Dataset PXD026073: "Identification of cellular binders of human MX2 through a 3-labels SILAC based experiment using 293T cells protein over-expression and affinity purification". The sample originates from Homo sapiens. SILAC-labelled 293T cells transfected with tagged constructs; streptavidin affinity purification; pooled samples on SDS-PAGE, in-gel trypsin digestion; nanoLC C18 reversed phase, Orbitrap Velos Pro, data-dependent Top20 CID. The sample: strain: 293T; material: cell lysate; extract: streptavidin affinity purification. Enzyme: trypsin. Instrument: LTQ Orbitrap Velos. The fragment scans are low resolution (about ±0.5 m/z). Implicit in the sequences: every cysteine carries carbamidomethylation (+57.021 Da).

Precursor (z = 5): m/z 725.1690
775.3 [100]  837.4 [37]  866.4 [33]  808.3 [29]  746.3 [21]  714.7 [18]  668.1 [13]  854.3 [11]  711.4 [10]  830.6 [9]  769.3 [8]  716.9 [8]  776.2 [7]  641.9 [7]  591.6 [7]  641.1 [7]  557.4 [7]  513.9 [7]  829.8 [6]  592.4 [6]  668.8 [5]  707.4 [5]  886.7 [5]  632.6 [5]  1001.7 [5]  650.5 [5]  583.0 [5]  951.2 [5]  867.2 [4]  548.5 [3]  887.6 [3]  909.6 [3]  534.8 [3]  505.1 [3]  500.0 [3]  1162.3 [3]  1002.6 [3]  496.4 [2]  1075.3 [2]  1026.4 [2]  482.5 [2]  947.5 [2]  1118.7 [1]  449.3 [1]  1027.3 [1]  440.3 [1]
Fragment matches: 886.7 (y15^2+), 951.2 (y16^2+), 1001.7 (y17^2+), 668.1 (y17^3+), 746.3 (y19^3+), 1162.3 (y20^2+), 775.3 (y20^3+), 808.3 (y21^3+), 837.4 (y22^3+), 866.4 (y23^3+), 513.9 (b9^2+), 557.4 (b10^2+), 650.5 (b12^2+), 769.3 (y20-H2O^3+), 711.4 (y18-H2O^3+ or y18-NH3^3+)
Best candidate: LNSHFPSNESSVSSFTEIGIHLNAYFLETSK(+4)R(+6) - fairly confident
Theoretical neutral mass: 3620.8145 Da; Matched intensity: 66%; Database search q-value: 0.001; Order not fixed by the main ion series: L1-E9, S14-F15, I18-R32